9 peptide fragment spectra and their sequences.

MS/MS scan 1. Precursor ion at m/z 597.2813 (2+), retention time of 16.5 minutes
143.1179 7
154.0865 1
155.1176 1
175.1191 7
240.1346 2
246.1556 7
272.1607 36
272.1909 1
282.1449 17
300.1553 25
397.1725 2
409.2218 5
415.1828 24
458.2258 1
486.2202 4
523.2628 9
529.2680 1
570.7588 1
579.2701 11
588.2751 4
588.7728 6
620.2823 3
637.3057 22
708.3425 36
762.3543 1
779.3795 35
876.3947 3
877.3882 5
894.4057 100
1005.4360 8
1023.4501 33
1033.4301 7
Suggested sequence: [Acetyl]-KEDAANNYAR
Probability correct: 0.99
Precursor mass error: +0.7 ppm
Bonds covered: 9 of 9
Identified fragments:
y8 894.4057
a2 272.1607
y6 708.3425
y7 779.3795
y9 1023.4501
b2 300.1553
b3 415.1828
y5 637.3057
b2-H2O 282.1449
y4 523.2628
y9-H2O 1005.4360
y1 175.1191
a1 143.1179
y2 246.1556
prec-NH3++ 588.7728
y8-NH3 877.3882
y3 409.2218
b4 486.2202
prec-H2O++ 588.2751
y5-NH3 620.2823
y8-H2O 876.3947
b3-H2O 397.1725
a4 458.2258
y7-NH3 762.3543

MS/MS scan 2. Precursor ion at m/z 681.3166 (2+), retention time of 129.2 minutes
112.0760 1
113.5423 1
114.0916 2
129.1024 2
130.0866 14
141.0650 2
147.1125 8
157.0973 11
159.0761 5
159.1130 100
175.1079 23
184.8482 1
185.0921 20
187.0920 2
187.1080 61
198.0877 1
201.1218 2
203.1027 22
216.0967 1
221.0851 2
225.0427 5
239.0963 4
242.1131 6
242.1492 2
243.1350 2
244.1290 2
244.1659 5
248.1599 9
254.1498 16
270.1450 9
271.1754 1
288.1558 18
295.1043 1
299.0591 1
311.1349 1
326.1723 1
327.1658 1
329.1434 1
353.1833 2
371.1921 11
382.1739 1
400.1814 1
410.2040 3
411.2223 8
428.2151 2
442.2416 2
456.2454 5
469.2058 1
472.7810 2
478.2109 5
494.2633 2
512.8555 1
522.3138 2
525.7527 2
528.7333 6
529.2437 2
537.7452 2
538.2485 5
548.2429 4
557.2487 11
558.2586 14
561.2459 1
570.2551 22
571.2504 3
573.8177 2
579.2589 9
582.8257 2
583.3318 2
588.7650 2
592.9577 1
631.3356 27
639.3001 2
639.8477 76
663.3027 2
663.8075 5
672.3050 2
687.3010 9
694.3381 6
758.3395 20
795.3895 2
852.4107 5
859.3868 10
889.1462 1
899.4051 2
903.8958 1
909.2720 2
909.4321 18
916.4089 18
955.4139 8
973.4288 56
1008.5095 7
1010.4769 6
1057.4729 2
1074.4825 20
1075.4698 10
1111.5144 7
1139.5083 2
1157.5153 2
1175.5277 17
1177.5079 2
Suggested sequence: SVTTGGTAEM[Oxidation]YTK
Probability correct: 0.99
Precursor mass error: +0.4 ppm
Bonds covered: 11 of 12
Source protein: Ribosyldihydronicotinamide dehydrogenase [quinone] (NQO2, P16083)
Identified fragments:
a2 159.1130
b2 187.1080
y9 973.4288
TT-CO internal 175.1079
TT internal 203.1027
y10 1074.4825
TT-H2O internal 185.0921
y6 758.3395
y8 916.4089
b3 288.1558
y9-CH4SO 909.4321
y11 1175.5277
y1-NH3 130.0866
y4 558.2586
b4-H2O 371.1921
y7 859.3868
y2 248.1599
y5 687.3010
b3-H2O 270.1450
y11-H2O++ 579.2589
y1 147.1125
y3 411.2223
y9-H2O 955.4139
y6-CH4SO 694.3381
y10-CH4SO 1010.4769
y10-H2O++ 528.7333
TG internal 159.0761
y9-H2O++ 478.2109
y8-CH4SO 852.4107
b5-H2O 428.2151
y1-H2O 129.1024
y7-CH4SO 795.3895
prec-H2O++ 672.3050
y11-H2O 1157.5153
TG-H2O internal 141.0650
y10++ 537.7452
VT internal 201.1218
y4-CH4SO 494.2633
TGG internal 216.0967
TGG-H2O internal 198.0877

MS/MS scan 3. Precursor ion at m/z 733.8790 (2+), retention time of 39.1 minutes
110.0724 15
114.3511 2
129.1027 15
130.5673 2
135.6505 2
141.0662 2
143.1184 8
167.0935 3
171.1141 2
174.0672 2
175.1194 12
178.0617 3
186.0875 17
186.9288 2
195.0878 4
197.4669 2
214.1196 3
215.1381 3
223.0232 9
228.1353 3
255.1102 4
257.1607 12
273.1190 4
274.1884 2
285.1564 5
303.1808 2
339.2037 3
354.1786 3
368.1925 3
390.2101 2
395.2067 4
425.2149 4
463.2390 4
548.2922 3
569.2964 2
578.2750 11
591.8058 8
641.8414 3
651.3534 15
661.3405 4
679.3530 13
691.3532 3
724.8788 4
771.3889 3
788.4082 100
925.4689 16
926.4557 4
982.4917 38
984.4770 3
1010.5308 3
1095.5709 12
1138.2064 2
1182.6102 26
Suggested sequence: GGAVSLGHPIGMSGAR
Probability correct: 0.99
Precursor mass error: -1.7 ppm
Bonds covered: 11 of 15
Source protein: Acetyl-CoA acetyltransferase, mitochondrial (ACAT1, P24752)
Identified fragments:
y8 788.4082
y10 982.4917
y12 1182.6102
b3 186.0875
y9 925.4689
imm. H 110.0724
b8 679.3530
y11 1095.5709
y1 175.1194
a4 257.1607
y6 578.2750
y12++ 591.8058
AV-CO internal 143.1184
b4 285.1564
y9++ 463.2390
SLGH internal 395.2067
GH internal 195.0878
prec-H2O++ 724.8788
b8-H2O 661.3405
y8-NH3 771.3889
y11++ 548.2922
y7 691.3532
GAV internal 228.1353
GH-CO internal 167.0935
b5-H2O 354.1786
y3 303.1808
y4 390.2101
AV internal 171.1141

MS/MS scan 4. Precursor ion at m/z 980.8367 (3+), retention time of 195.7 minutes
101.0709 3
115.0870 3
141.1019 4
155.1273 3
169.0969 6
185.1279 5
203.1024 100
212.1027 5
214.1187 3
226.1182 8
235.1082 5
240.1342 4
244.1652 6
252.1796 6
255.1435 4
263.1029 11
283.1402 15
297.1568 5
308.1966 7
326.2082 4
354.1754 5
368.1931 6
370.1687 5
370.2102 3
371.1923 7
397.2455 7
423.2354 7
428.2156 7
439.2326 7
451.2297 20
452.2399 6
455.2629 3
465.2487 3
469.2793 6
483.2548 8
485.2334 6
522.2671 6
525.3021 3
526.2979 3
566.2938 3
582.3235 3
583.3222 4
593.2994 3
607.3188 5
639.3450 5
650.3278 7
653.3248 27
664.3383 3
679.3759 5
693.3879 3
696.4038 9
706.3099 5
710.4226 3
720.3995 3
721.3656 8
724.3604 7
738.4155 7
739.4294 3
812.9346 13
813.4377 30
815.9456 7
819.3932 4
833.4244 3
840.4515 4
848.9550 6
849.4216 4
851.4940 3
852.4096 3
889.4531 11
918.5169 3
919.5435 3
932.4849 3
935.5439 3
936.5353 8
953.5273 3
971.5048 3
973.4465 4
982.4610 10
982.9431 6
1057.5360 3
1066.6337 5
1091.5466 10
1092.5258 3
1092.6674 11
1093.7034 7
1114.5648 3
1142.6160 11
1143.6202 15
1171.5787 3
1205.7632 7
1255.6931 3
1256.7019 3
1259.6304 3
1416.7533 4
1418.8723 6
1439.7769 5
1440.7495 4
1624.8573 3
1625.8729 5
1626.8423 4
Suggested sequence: ALANVNIGSLIC[Carbamidomethyl]NVGAGGPAPAAGAAPAGGPAPS
Probability correct: 0.99
Precursor mass error: -1.4 ppm
Bonds covered: 19 of 33
Source protein: Large ribosomal subunit protein P1 (RPLP1, P05386)
Identified fragments:
y2 203.1024
y8 653.3248
PAGGPA internal 451.2297
AGGP internal 283.1402
y14 1091.5466
b7 696.4038
GPA internal 226.1182
y4 371.1923
PAAGAA internal 439.2326
y9 724.3604
y5 428.2156
y6 485.2334
b5 469.2793
PAAGA internal 368.1931
GGP internal 212.1027
b7-NH3 679.3759
b2 185.1279
b14 1439.7769
b11 1066.6337
PAAG internal 297.1568
b17 13C 1625.8729
b6 583.3222
APA internal 240.1342
b9 840.4515
y16 1259.6304
y11 852.4096
b6-NH3 566.2938
b4 370.2102
b10 953.5273
PAPAAG internal 465.2487
b10-H2O 935.5439
b17 1624.8573

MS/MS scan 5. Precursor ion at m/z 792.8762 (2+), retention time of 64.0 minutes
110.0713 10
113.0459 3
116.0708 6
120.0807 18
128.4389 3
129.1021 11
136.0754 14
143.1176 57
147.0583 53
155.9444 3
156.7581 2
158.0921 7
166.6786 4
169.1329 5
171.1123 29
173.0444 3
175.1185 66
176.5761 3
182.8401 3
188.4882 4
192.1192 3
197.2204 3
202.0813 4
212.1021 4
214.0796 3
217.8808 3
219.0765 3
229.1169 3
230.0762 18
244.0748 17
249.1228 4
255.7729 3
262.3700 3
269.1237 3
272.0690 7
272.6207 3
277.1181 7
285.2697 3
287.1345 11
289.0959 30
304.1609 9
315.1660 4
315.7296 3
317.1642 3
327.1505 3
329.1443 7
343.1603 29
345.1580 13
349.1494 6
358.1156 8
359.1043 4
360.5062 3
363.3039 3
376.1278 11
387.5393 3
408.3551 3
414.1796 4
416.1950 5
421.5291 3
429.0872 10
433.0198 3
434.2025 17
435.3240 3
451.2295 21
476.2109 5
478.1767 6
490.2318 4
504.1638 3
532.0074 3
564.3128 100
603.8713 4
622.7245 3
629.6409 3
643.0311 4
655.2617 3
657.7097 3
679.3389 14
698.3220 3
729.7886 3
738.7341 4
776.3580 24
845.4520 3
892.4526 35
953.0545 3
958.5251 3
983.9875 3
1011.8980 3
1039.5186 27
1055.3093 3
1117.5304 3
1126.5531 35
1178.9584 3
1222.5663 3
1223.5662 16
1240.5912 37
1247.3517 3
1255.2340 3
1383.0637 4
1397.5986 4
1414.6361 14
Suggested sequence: [Carbamyl]-GIMNSFVNDIFER
Probability correct: 0.99
Precursor mass error: -1.5 ppm
Bonds covered: 9 of 12
Identified fragments:
y4 564.3128
y1 175.1185
y10 1240.5912
y7 892.4526
y9 1126.5531
NDI internal 343.1603
y8 1039.5186
y6-NH3 776.3580
y3 451.2295
imm. F 120.0807
ND internal 230.0762
y3-NH3 434.2025
y10-NH3 1223.5662
y5 679.3389
b3 345.1580
y2-NH3 287.1345
y2 304.1609
FE internal 277.1181
VND internal 329.1443
y1-NH3 158.0921
NSF internal 349.1494
FVND internal 476.2109
NS internal 202.0813
FE-CO internal 249.1228
NDIF internal 490.2318
a3 317.1642
DI internal 229.1169
b3-H2O 327.1505

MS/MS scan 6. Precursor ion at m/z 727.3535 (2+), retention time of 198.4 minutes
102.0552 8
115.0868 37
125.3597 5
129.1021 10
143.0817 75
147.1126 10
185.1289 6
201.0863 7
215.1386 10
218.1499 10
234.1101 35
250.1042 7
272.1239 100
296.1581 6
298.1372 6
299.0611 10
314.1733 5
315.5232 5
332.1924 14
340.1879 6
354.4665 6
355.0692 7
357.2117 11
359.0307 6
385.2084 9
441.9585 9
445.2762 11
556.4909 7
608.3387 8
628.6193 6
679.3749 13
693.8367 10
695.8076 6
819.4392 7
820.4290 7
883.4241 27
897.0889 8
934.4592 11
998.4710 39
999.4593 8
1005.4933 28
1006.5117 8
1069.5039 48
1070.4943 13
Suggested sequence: AAEIADGM[Oxidation]AYLNAK
Probability correct: 0.99
Precursor mass error: +0.4 ppm
Bonds covered: 10 of 13
Source protein: Insulin receptor (INSR, P06213)
Identified fragments:
b3 272.1239
b2 143.0817
y10 1069.5039
a2 115.0868
y10-CH4SO 1005.4933
y8 883.4241
y3 332.1924
y6 679.3749
y9-CH4SO 934.4592
a4 357.2117
y4 445.2762
y1 147.1126
y1-H2O 129.1021
y2 218.1499
b4 385.2084
imm. E 102.0552
y5 608.3387
AE internal 201.0863
y8-CH4SO 819.4392
IA internal 185.1289
AEI-H2O internal 296.1581
AEI internal 314.1733

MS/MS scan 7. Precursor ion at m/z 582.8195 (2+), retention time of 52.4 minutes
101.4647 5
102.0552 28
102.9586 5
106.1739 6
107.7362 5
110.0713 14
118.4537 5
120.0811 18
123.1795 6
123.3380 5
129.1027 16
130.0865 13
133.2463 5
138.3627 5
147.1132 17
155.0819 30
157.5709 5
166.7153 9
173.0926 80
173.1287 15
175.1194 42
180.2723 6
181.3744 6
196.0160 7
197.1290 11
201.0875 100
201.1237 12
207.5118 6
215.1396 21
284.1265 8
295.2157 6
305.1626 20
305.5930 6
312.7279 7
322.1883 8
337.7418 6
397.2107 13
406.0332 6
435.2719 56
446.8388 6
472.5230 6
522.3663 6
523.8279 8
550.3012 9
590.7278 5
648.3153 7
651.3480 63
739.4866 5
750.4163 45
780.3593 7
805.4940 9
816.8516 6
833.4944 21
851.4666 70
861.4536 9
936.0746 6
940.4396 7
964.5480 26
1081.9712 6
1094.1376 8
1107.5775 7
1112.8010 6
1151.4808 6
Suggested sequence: AELTVTDLFR
Probability correct: 0.99
Precursor mass error: +5.0 ppm
Bonds covered: 8 of 9
Source protein: Lysophosphatidylcholine acyltransferase 1 (LPCAT1, Q8NF37)
Identified fragments:
b2 201.0875
a2 173.0926
y7 851.4666
y5 651.3480
y3 435.2719
y6 750.4163
y1 175.1194
imm. E 102.0552
y8 964.5480
LT internal 215.1396
y2-NH3 305.1626
imm. F 120.0811
TV-CO internal 173.1287
b4-H2O 397.2107
TV internal 201.1237
LT-H2O internal 197.1290
y4 550.3012
y2 322.1883

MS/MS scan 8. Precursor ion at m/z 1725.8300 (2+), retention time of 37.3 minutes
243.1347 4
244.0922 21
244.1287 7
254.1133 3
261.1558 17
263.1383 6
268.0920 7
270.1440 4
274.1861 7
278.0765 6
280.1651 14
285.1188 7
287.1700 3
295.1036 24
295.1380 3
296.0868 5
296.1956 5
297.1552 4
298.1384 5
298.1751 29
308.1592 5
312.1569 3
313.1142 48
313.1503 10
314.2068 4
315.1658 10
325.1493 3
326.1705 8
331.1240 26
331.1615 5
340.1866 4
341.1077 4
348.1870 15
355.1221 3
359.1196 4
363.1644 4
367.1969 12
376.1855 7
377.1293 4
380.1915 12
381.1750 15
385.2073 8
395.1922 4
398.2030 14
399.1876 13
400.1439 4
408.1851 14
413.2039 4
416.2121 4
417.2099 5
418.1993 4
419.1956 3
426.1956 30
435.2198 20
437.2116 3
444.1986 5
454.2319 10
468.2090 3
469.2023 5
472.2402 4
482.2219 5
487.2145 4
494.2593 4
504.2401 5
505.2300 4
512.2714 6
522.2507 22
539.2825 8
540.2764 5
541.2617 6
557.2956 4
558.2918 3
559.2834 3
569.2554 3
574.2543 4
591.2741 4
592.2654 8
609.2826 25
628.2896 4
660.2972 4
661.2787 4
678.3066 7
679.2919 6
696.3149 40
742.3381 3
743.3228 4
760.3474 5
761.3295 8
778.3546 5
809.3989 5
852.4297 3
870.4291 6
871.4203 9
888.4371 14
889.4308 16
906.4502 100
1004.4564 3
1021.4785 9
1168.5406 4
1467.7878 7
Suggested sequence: FNAGAM[Oxidation]ENWGLVTYRENSLLFDPLSSSSSNK
Probability correct: 0.90
Precursor mass error: +7.4 ppm
Bonds covered: 10 of 30
Source protein: Aminopeptidase N (ANPEP, P15144)
Identified fragments:
y9 906.4502
ENS-H2O internal 313.1142
y7 696.3149
PLS internal 298.1751
ENS internal 331.1240
y6 609.2826
y5 522.2507
y4 435.2198
y2 261.1558
y9-NH3 889.4308
y3 348.1870
y9-H2O 888.4371
PLS-H2O internal 280.1651
NSL internal 315.1658
y10 1021.4785
PLSS internal 385.2073
DPL internal 326.1705
y7-H2O 678.3066
y2-NH3 244.1287
LFD internal 376.1855
y7-NH3 679.2919
y3-NH3 331.1615
y8 809.3989
LVT-H2O internal 296.1956
y5-H2O 504.2401
y4-H2O 417.2099
y6-H2O 591.2741
DPLS internal 413.2039
LVT internal 314.2068
PLSSS internal 472.2402
NSL-H2O internal 297.1552
y11 1168.5406
y10-NH3 1004.4564

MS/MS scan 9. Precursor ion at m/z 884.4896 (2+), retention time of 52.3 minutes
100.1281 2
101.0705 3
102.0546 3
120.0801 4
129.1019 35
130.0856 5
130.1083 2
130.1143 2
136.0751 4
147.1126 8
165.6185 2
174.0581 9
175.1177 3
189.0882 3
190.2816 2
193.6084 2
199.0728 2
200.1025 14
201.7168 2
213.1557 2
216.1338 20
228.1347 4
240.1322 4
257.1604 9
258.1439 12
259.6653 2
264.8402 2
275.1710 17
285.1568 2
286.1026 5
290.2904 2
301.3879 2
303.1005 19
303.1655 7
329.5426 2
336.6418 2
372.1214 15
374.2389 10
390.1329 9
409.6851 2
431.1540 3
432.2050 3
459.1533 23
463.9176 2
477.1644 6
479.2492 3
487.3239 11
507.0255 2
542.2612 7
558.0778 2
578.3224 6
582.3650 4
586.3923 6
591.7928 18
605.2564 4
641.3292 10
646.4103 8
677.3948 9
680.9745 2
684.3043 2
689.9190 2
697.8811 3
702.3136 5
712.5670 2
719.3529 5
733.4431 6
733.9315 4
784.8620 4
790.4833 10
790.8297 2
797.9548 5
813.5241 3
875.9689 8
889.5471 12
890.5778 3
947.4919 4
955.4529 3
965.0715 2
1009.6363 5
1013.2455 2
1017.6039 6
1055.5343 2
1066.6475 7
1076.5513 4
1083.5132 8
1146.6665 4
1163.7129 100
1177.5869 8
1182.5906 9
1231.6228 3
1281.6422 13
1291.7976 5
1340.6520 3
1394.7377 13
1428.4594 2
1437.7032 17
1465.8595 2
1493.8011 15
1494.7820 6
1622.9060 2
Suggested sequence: [Acetyl]-MESSKPGPVQVVLVQK
Probability correct: 0.99
Precursor mass error: +2.6 ppm
Bonds covered: 14 of 15
Source protein: Atlastin-3 (ATL3, Q6DD88)
Identified fragments:
y11 1163.7129
y1-H2O 129.1019
b4-H2O 459.1533
SK internal 216.1338
b2 303.1005
b11++ 591.7928
y2 275.1710
b3-H2O 372.1214
b14 1493.8011
b12 1281.6422
b13 1394.7377
y2-NH3 258.1439
y4 487.3239
b12++ 641.3292
y3 374.2389
b3 390.1329
y2-H2O 257.1604
b11 1182.5906
b1 174.0581
prec-NH3++ 875.9689
y1 147.1126
b10 1083.5132
y12++ 646.4103
SSK internal 303.1655
y10 1066.6475
b10++ 542.2612
b4 477.1644
y14++ 733.4431
y5 586.3923
y1-NH3 130.0856
y9 1009.6363
b6 702.3136
y12 1291.7976
y15++ 797.9548
y11++ 582.3650
VQ internal 228.1347
b5 605.2564
imm. E 102.0546
y7 813.5241
b13++ 697.8811
b9 955.4529
imm. Q 101.0705
ESSK internal 432.2050
y13++ 689.9190
SSK-H2O internal 285.1568
y14 1465.8595
b6-H2O 684.3043

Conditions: The origin of the sample is Homo sapiens. Dissociation method: HCD.